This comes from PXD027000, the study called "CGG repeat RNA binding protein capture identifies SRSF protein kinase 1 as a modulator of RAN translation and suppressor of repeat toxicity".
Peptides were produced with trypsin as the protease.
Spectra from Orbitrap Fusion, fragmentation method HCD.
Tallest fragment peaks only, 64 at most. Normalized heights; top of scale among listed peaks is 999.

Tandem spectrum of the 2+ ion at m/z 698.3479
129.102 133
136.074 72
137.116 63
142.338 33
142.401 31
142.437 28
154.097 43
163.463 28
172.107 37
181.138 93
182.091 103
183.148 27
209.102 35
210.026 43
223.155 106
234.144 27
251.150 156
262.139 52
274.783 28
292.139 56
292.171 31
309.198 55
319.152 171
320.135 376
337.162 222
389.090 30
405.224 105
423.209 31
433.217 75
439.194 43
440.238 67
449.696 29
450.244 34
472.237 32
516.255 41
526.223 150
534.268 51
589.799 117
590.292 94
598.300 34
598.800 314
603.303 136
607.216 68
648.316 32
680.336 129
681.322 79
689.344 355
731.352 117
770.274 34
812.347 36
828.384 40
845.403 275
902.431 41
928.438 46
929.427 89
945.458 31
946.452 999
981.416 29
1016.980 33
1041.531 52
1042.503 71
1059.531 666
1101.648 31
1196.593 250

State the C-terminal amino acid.
R, that is, arginine.

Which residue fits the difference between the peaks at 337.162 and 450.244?
Peak-to-peak difference 113.082; matches leucine or isoleucine (L/I), residue mass 113.084.

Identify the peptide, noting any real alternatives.
QAHLTNQYMQR[+6.0201]
Match confidence: 99%

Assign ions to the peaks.
y7 = 946.452, y8 = 1059.531, b3-NH3 = 320.135, p-H2O(2+) = 689.344, y9(2+) = 598.800, y6 = 845.403, y9 = 1196.593, b3 = 337.162, b3-H2O = 319.152, int HL = 251.150, y4 = 603.303, y9-H2O(2+) = 589.799, y5 = 731.352, int HL-CO = 223.155, b2-H2O = 182.091, y9-NH3(2+) = 590.292, y1 = 181.138, y7-NH3 = 929.427, b4-NH3 = 433.217, immonium Y = 136.074, y8-NH3 = 1042.503, y3 = 440.238, y2 = 309.198, y8-H2O = 1041.531, b5-NH3 = 534.268, y7-H2O = 928.438, y6-NH3 = 828.384, a2 = 172.107, int AH = 209.102, b4 = 450.244, b6-NH3 = 648.316, y2-NH3 = 292.171, y6(2+) = 423.209

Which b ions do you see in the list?
b3 and b4.

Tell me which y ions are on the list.
y1, y2, y3, y4, y5, y6, y7, y8 and y9.

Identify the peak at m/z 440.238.
m/z 440.238 is y3: the last 3 residues (MQR), charge 1+.